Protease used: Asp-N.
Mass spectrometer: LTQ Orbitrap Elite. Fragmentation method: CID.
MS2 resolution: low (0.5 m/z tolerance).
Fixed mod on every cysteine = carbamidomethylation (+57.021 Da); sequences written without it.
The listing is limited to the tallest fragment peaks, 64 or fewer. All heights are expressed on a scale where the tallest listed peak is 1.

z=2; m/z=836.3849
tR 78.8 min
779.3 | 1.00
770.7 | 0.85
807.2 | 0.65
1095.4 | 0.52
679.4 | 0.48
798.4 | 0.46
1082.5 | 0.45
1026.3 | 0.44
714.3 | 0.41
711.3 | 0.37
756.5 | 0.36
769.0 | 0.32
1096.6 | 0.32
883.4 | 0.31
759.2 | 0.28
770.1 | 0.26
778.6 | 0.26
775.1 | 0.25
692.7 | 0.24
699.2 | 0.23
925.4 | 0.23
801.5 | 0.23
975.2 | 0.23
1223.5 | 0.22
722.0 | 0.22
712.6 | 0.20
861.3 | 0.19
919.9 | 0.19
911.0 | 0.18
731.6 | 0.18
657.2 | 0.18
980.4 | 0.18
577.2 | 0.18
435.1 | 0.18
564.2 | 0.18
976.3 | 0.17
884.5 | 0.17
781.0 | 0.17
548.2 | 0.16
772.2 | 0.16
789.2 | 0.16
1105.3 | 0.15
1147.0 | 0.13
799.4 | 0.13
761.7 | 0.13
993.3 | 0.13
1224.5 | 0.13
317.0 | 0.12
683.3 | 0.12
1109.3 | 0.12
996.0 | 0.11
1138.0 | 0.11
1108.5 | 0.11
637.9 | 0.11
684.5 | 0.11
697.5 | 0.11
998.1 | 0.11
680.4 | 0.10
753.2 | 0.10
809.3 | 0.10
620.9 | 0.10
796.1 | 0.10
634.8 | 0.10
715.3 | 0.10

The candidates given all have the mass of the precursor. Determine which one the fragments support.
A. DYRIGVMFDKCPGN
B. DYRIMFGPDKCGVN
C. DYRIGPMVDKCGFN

Result: B, DYRIMFGPDKCGVN.

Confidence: 99%
Labelled peaks: [(435.1, "b3"), (548.2, "b4"), (577.2, "y5"), (679.4, "b5"), (680.4, "b5 isotope"), (697.5, "y12++"), (779.3, "y13++"), (789.2, "y7"), (798.4, "a6"), (809.3, "b6-NH3"), (883.4, "b7"), (884.5, "b7 isotope"), (980.4, "b8"), (993.3, "y9"), (1095.4, "b9"), (1096.6, "b9 isotope"), (1223.5, "b10"), (1224.5, "b10 isotope")]